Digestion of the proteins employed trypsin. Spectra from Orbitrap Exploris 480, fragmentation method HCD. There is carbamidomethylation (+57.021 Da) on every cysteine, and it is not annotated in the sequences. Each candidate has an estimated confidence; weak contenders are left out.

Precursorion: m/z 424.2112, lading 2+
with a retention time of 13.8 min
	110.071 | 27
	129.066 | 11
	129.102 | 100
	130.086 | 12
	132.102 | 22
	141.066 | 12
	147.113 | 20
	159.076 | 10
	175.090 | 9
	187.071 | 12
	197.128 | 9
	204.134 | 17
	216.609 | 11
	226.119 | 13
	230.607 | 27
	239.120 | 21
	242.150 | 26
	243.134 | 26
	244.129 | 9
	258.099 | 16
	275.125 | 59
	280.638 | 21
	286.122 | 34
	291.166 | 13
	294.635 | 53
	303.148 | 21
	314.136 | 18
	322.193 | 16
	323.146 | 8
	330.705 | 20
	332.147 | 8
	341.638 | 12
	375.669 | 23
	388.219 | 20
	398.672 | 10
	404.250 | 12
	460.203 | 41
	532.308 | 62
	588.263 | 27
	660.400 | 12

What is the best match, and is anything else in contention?
* HHGQQQL (strong, 95%)

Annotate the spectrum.
275.13 (b2), 294.64 (b5²⁺), 460.20 (b4), 286.12 (b5-NH3²⁺), 110.07 (H immonium), 588.26 (b5), 230.61 (b4²⁺), 242.15 (y2-H2O), 243.13 (y2-NH3), 132.10 (y1), 388.22 (y3), 314.14 (b3-H2O), 332.15 (b3), 323.15 (internal HGQ)

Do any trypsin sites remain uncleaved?
Count: 0.

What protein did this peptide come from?
Dehydrin (HID58_092472, A0ABQ7WWH7, Brassica napus), residues 88 to 94; the same sequence is also encoded elsewhere (other genes: 3).

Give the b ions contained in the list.
b2, b3, b4 and b5.